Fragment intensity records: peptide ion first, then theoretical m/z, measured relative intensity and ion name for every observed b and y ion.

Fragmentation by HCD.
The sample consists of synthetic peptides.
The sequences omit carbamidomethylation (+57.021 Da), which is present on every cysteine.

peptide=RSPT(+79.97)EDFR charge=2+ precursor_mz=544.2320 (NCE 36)
-----
(322.19 100) y2
(175.12 11) y1
(244.14 6) b2
(437.21 3) y3
(566.26 2) y4
(766.28 2) b6
-----

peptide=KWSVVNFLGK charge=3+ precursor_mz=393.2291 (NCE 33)
-----
(204.13 100) y2
(501.28 59) b4
(317.22 56) y3
(147.11 38) y1
(578.33 36) y5
(464.29 23) y4
(315.18 16) b2
(402.21 14) b3
(159.11 10) y3^2
(600.35 10) b5
(714.39 5) b6
(677.40 3) y6
(158.09 2) b2^2
-----

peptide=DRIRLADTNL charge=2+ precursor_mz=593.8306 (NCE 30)
-----
(420.74 100) b7^2
(536.32 73) y9^2
(528.28 12) b9^2
(363.22 9) b6^2
(471.26 5) b8^2
(246.14 3) y2
(272.14 3) b2
(915.53 3) y8
(132.10 2) y1
(541.32 2) b4
(347.19 1) y3
-----

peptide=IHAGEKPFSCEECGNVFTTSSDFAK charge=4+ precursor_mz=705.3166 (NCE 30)
-----
(856.40 100) y8
(251.15 83) b2
(858.86 83) b15^2
(1003.47 66) y9
(755.36 65) y7
(654.31 40) y6
(693.31 36) b12^2
(908.39 33) b16^2
(567.28 21) y5
(773.33 20) b13^2
(322.19 15) b3
(365.22 15) y3
(628.79 15) b11^2
(801.84 14) b14^2
(147.11 11) y1
(605.93 10) b16^3
(508.25 8) b5
(636.35 8) b6
(480.25 7) y4
(218.15 6) y2
(564.27 5) b10^2
(1102.54 5) y10
(502.24 3) y9^2
(880.47 3) b8
(1385.62 3) b12
(378.18 2) y7^2
(440.74 2) b8^2
(462.54 2) b12^3
(846.36 2) y15^2
(428.71 1) y8^2
-----

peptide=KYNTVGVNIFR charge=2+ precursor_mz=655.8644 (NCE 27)
-----
(705.40 100) y6
(1019.56 89) y9
(1182.63 70) y10
(804.47 47) y7
(905.52 38) y8
(292.17 19) b2
(606.32 19) b5
(175.12 16) y1
(549.31 16) y4
(406.21 10) b3
(648.38 10) y5
(507.26 8) b4
(322.19 6) y2
(762.41 5) b7
(989.54 5) b9
(435.27 2) y3
(876.46 2) b8
(1136.61 2) b10
-----

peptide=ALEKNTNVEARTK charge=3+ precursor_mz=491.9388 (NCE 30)
-----
(645.34 100) y11^2
(604.34 53) y5
(580.82 29) y10^2
(185.13 28) b2
(475.30 28) y4
(701.89 21) y12^2
(918.50 19) y8
(703.41 14) y6
(459.75 12) y8^2
(817.45 9) y7
(352.21 6) y6^2
(771.40 6) b7
(404.26 5) y3
(302.67 4) y5^2
(238.15 3) y4^2
(409.23 3) y7^2
(657.36 3) b6
(147.11 2) y1
(248.16 2) y2
(314.17 2) b3
(556.31 2) b5
(870.47 2) b8
-----